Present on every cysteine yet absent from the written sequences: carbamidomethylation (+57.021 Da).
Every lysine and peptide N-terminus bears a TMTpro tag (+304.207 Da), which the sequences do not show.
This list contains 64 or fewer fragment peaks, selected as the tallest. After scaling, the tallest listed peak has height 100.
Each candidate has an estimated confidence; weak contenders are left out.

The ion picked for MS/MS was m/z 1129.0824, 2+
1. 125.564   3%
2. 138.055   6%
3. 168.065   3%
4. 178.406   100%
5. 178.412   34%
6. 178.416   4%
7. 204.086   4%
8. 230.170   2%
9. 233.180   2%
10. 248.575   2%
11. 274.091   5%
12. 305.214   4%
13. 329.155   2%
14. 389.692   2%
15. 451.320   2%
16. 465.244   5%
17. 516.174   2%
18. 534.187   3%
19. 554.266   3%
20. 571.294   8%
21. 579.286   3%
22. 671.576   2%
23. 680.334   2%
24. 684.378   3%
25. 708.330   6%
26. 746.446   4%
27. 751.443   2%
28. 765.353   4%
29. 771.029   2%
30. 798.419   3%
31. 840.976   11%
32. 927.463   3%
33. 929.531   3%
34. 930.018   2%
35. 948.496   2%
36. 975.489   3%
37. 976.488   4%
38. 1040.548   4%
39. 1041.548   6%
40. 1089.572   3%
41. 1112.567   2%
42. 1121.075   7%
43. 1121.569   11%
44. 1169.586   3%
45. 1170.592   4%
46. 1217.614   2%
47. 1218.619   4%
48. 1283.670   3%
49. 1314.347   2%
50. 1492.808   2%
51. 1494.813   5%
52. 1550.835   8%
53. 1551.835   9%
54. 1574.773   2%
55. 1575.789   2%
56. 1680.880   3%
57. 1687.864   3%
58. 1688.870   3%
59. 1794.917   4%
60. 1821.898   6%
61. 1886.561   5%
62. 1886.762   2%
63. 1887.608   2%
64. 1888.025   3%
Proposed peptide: CNEGPILELENLPQNGR (99%)
Calculated monoisotopic mass: 2256.1493 Da
Precursor error: +0.4 ppm
Source protein: Urokinase plasminogen activator surface receptor (PLAUR, Q03405)
Protein positions: 198-214
Peak identities: y5+ at 571.294; y6+ +L at 684.378; y7+ +N at 798.419; y8+ +E at 927.463; y9+ +L at 1040.548; y10+ +E at 1169.586; y13+ +PIL at 1492.808; b1+ +C at 465.244; b2+ +N at 579.286; b3+ +E at 708.330; b4+ +G at 765.353; b6+ +PI at 975.489; b8+ +LE at 1217.614; y3-NH3+ at 329.155; y5-NH3+ at 554.266; a3+ at 680.334; tag ion at 305.214; y10+ M+1 at 1170.592

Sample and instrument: The sample was prepared from Homo sapiens. Sample conditions: strain: HCT116; material: cell lysate; extract: soluble fraction after 48-58 °C heat gradient; multiplexed treatments: water control, O-acetyl-ADP-ribose, ADP-ribose, nicotinamide, NAD, AMP (1 mM each). For digestion, trypsin was used. Fragmentation: HCD; instrument: Orbitrap Fusion Lumos.